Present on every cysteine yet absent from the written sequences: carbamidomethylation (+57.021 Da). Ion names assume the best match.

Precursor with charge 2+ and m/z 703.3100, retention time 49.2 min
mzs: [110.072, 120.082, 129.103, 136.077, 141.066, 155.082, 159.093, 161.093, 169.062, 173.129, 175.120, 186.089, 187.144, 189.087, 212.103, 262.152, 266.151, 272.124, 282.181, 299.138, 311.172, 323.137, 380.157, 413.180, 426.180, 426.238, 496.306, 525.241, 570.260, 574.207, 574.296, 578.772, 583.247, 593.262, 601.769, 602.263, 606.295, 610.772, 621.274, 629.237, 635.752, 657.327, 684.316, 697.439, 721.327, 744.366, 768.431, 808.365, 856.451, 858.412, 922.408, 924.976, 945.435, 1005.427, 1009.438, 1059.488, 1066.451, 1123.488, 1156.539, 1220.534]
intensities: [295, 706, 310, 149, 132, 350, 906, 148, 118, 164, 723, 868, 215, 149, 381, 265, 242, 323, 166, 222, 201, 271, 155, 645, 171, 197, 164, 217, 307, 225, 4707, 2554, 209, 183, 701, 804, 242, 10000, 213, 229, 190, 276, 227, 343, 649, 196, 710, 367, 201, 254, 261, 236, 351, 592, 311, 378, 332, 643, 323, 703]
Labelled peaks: 610.772 -> y12++, 574.296 -> y5, 578.772 -> y12-CH4SO++, 186.089 -> b2, 602.263 -> y12-NH3++, 175.120 -> y1, 1220.534 -> y12, 601.769 -> y12-H2O++, 721.327 -> y6, 413.180 -> int PGGSN, 1123.488 -> y11, 212.103 -> int NP, 1059.488 -> y11-CH4SO, 808.365 -> y7, 945.435 -> y9-CH4SO, 155.082 -> int PG, 1066.451 -> y10, 1156.539 -> y12-CH4SO, 1009.438 -> y9, 323.137 -> b4-NH3, 262.152 -> y2, 922.408 -> y8, 858.412 -> y8-CH4SO, 299.138 -> int PGGS, 744.366 -> y7-CH4SO, 380.157 -> b5-NH3, 169.062 -> b2-NH3
Hits:
1. ANPGGSNSM(+15.99)PSQSR: confident
Modified residues: oxidation on M9
Formula: C53H88N20O23S
Calculated mass: 1404.6052 Da
Mass error: +0.2 ppm
Intensity explained: 75%
Order not shown by the fragments: A1-N2, P10-Q12

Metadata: Sample species: Homo sapiens. Tandem mass spectra were obtained by HCD.